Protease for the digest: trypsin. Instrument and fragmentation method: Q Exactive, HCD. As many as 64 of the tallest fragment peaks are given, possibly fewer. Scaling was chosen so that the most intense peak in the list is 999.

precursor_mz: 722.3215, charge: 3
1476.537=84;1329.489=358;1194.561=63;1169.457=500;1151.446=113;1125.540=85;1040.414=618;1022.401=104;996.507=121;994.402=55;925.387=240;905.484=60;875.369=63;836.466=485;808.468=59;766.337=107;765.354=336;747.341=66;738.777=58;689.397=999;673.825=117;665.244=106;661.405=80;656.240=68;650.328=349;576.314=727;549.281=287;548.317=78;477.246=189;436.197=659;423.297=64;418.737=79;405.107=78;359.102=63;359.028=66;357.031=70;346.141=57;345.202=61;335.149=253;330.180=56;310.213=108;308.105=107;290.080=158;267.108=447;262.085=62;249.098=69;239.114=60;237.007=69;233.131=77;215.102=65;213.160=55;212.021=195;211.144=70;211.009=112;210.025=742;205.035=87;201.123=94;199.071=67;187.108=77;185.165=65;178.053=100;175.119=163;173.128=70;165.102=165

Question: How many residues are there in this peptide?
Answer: 17 residues long.

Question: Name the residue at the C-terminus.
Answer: Arginine (R)

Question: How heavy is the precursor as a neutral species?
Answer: Computed: 2163.943 Da. Method: (m/z − 1.00728) × 3.

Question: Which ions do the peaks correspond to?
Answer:
- 689.397: b6
- 576.314: b5
- 436.197: y3
- 1040.414: y8
- 1169.457: y9
- 836.466: b7
- 267.108: b2
- 1329.489: y10
- 650.328: y5
- 765.354: y6
- 549.281: y4
- 335.149: y2
- 925.387: y7
- 477.246: b4
- 175.119: y1
- 290.080: int. C(cam)E
- 1151.446: y9-H2O
- 310.213: int. PLV
- 308.105: int. FC(cam)
- 665.244: y10²⁺
- 1022.401: y8-H2O
- 1125.540: b9
- 661.405: a6
- 418.737: b7²⁺
- 405.107: int. C(cam)ES(fo)
- 548.317: a5
- 211.144: int. PL
- 249.098: b2-H2O
- 656.240: y10-H2O²⁺
- 747.341: y6-H2O
- 185.165: int. LV-CO
- 423.297: int. PLVL
- 262.085: int. TC(cam)
- 345.202: b6²⁺
- 239.114: a2
- 808.468: a7
- 738.777: y11²⁺
- 213.160: int. LV

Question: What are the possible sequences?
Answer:
  HEPLVLFC(cam)ES(fo)C(cam)DTLTC(cam)R - fairly confident, 90%

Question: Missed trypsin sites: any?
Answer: There are none.

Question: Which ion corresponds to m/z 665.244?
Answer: The signal at m/z 665.244 is annotated y10²⁺: the last 10 residues (CESCDTLTCR), charge 2+.

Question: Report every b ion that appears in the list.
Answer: b2, b4, b5, b6, b7 and b9.

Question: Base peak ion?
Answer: The peak at m/z 689.397 is assigned to b6, which represents the first 6 residues (HEPLVL), charge 1+.